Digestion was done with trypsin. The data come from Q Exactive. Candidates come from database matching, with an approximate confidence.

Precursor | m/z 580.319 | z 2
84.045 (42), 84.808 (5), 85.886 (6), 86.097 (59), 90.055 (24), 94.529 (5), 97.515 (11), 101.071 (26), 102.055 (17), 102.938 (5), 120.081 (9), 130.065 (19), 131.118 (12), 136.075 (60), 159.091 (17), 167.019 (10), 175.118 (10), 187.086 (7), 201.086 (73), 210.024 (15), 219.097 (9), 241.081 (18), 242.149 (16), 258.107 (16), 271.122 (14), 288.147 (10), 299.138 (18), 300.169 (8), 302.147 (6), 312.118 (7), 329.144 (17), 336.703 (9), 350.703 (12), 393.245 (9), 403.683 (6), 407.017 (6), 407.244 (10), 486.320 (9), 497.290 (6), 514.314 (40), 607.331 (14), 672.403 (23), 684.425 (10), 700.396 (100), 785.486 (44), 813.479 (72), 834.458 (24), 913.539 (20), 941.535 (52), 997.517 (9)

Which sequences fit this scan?
MRILWLQEA, probability 99%

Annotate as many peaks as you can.
imm E-H2O at 84.05, imm L/I at 86.10, y(1) at 90.06, imm Q at 101.07, imm E at 102.06, imm W at 159.09, y(2)-H2O at 201.09, y(2) at 219.10, int(LQ) at 242.15, int(QE) at 258.11, b(2)-NH3 at 271.12, b(2) at 288.15, int(LW) at 300.17, y(3)-H2O at 329.14, b(5)++ at 350.70, b(6)++ at 407.24, a(4) at 486.32, b(4)-NH3 at 497.29, b(4) at 514.31, a(5) at 672.40, b(5) at 700.40, a(6) at 785.49, b(6) at 813.48, a(7) at 913.54, b(7) at 941.54

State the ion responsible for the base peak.
m/z 700.396 is b(5): the first 5 residues (MRILW), charge 1+.

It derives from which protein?
Uncharacterized protein (C3747_146g35, A0A2V2W7M5, Trypanosoma cruzi), residues 669 to 677; it is shared, with other genes numbering 2.

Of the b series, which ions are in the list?
b2, b4, b5, b6 and b7.

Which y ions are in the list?
y1 and y2.